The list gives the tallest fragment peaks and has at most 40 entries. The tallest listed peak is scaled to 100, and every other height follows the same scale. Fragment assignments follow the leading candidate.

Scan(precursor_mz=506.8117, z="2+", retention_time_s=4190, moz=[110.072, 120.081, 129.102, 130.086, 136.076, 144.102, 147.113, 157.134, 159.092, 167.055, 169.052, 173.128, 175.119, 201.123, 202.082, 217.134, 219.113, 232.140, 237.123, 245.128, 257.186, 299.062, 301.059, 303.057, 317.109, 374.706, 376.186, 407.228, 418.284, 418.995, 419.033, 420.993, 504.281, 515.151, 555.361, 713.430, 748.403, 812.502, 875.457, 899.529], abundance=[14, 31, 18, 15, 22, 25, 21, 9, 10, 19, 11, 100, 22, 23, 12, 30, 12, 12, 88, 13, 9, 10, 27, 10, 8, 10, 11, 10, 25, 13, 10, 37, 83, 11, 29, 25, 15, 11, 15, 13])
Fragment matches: 173.128 a2; 555.361 y5; 713.430 y7; 201.123 b2; 175.119 y1; 899.529 y9; 232.140 y2; 812.502 y8
Best hit: LSVGTPLLGR 99%
PTMs: none | Molecular formula: C45H81N13O13 | Calculated monoisotopic mass: 1011.6077 Da | Intensity explained: 26% | Bonds covered: 6 of 9 | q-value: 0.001 | From protein: rRNA processing protein Rrp5 (A0A0F7SEG1) | Precursor neutral mass: 1011.609 Da | Stretches of unproven order: G4-T5, P6-L8

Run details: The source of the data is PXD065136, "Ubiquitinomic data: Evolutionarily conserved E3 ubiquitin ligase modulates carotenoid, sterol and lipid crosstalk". The origin of the sample is Phaffia rhodozyma. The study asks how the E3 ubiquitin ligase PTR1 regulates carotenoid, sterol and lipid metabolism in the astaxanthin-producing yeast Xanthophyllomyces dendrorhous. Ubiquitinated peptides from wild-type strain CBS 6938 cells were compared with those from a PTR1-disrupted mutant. Sample details: strain: CBS 6938; genotype: wild type; material: cells; time: 12 h culture; extract: K-ε-GG ubiquitin remnant peptide enrichment. Enzyme: trypsin. Acquisition details: instrument Q Exactive HF-X, fragmentation HCD.